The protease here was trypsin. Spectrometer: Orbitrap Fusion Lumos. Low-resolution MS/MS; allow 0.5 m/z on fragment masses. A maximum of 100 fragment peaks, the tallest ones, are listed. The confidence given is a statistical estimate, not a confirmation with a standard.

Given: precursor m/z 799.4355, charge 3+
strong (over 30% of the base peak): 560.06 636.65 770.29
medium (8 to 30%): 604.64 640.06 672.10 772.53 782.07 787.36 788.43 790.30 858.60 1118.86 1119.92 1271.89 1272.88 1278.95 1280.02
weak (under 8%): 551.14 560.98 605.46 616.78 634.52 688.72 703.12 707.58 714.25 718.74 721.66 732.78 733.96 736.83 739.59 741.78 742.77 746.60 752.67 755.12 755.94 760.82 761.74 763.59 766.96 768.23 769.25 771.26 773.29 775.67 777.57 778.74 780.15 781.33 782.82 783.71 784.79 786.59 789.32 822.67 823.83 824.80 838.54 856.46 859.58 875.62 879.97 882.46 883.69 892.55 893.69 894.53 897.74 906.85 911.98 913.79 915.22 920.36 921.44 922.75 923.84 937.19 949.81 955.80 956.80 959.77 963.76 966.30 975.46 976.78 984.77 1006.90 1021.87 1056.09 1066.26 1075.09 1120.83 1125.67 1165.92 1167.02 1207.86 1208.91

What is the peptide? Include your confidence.
DKSEEVVAPPILPQATSVSSLTK
Probability correct: 99%
Other possibilities: none in contention

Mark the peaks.
y11²⁺ 560.06; y15²⁺ 770.29; y11 1118.86; b12 1278.95; b8 858.60; b12²⁺ 640.06; b7 787.36; y11+i 1119.92; b12+i 1280.02; y8 822.67; b8+i 859.58; y9 893.69; y8+i 823.83; y6 634.52; y9+i 894.53

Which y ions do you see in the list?
y6, y8, y9, y11 and y15.

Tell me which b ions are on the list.
b7, b8 and b12.